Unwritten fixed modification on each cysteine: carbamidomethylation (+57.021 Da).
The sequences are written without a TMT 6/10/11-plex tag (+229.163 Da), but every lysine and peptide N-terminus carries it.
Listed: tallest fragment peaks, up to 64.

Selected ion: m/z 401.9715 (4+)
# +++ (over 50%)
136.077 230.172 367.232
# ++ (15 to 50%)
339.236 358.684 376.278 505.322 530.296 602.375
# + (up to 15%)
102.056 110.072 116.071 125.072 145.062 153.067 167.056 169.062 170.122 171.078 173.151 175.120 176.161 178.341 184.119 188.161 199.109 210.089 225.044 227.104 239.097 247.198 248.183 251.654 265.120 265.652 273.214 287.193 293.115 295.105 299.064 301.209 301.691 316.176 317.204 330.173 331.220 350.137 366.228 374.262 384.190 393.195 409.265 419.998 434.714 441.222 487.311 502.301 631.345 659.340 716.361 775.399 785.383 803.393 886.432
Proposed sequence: HYEGSTVPEK
Confidence in the match: 0.99
Modifications: only the fixed ones
Calculated mass: 1603.8612 Da
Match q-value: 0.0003
Taxon: Homo sapiens
Observed mass: 1603.857 Da
Interpreted peaks: 102.06 [immonium E]; 110.07 [immonium H]; 136.08 [immonium Y]; 145.06 [internal-GS]; 184.12 [b1 2+]; 199.11 [internal-PE-CO]; 227.10 [internal-PE]; 230.17 [intact tag]; 265.12 [internal-YE-CO]; 265.65 [b2 2+]; 293.12 [internal-YE]; 301.69 [y3 2+]; 330.17 [b3 2+]; 339.24 [a1]; 350.14 [internal-YEG]; 358.68 [b4 2+]; 367.23 [b1]; 376.28 [y1]; 393.20 [b5-H2O 2+]; 487.31 [y2-H2O]; 502.30 [a2]; 505.32 [y2]; 530.30 [b2]; 602.38 [y3]; 631.35 [a3]; 659.34 [b3]; 716.36 [b4]; 775.40 [a5]; 785.38 [b5-H2O]; 803.39 [b5]; 886.43 [b6-H2O]

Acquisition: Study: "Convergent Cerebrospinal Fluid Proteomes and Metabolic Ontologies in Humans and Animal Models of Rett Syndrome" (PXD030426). The study covers Homo sapiens and Rattus norvegicus. Cleaved with trypsin. MS/MS on Orbitrap Fusion Lumos, fragmentation by HCD.